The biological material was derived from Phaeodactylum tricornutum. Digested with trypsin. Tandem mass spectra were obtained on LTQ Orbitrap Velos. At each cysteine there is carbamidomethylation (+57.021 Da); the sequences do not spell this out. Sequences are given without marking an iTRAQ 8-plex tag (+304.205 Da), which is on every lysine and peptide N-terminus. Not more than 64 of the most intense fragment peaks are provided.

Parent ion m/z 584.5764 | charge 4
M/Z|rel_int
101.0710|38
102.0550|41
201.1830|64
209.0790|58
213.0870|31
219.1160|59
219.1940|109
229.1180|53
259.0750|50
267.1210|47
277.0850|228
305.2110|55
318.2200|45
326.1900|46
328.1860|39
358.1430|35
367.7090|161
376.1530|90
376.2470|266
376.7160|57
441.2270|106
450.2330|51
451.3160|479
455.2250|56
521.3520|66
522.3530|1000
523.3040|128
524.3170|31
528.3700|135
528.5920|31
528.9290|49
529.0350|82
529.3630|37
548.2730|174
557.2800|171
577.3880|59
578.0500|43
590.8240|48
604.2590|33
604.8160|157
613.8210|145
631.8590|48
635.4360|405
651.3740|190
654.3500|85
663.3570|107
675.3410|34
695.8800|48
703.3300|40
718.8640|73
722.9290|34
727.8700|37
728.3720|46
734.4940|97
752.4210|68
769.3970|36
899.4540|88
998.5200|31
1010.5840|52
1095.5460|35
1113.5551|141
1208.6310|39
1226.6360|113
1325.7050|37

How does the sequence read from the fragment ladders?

The precursor's neutral mass is 2334.276 Da, given m/z 584.5764 and charge 4+.

The y series goes from the C-terminus, and its starting value is water plus a proton (19.018):
y1 451.3160: +432.2982 = K(+304.21)
y2 522.3530: +71.0370 = A
y3 635.4360: +113.0830 = L/I
y4 734.4940: +99.0580 = V
y6 1010.5840: +276.0900 = a gap that fits E + M(+15.99) (order open)
From the last y ion to the intact peptide (MH+): 1324.70 = an unassigned stretch

Take a proton (1.007) as the start and read the b series from the N-terminus:
b1 376.2470: +375.2397 = A with the terminal +304.21
b3 651.3740: +275.1270 = a gap that fits F + Q (order open)
b4 752.4210: +101.0470 = T
b5 899.4540: +147.0330 = M(+15.99)
b6 998.5200: +99.0660 = V
b7 1113.5551: +115.0351 = D
b8 1226.6360: +113.0809 = L/I
b9 1325.7050: +99.0690 = V

The steps fix A<275.1270>TM[Oxidation]VDLV<276.0900>VLAK, where a mass stands for residues that they leave open. Any L could be I.

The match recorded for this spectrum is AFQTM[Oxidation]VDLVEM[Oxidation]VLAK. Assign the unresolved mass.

FQ weighs 275.127, for the gap of 275.1270.
EM[Oxidation] weighs 276.078, for the gap of 276.0900.
Total: 2334.279 Da calculated, 2334.276 Da from the precursor.

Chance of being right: 99%
Marked peaks: 101.0710 is immonium Q | 102.0550 is immonium E | 229.1180 is int. DL | 259.0750 is int. EM[Oxidation]-H2O | 277.0850 is int. EM[Oxidation] | 305.2110 is tag ion | 318.2200 is y3^2 | 328.1860 is int. VDL | 358.1430 is int. VEM[Oxidation]-H2O | 376.1530 is int. VEM[Oxidation] | 376.2470 is b1 | 451.3160 is y1 | 522.3530 is y2 | 635.4360 is y3 | 651.3740 is b3 | 734.4940 is y4 | 752.4210 is b4 | 899.4540 is b5 | 998.5200 is b6 | 1010.5840 is y6 | 1095.5460 is b7-H2O | 1113.5551 is b7 | 1208.6310 is b8-H2O | 1226.6360 is b8 | 1325.7050 is b9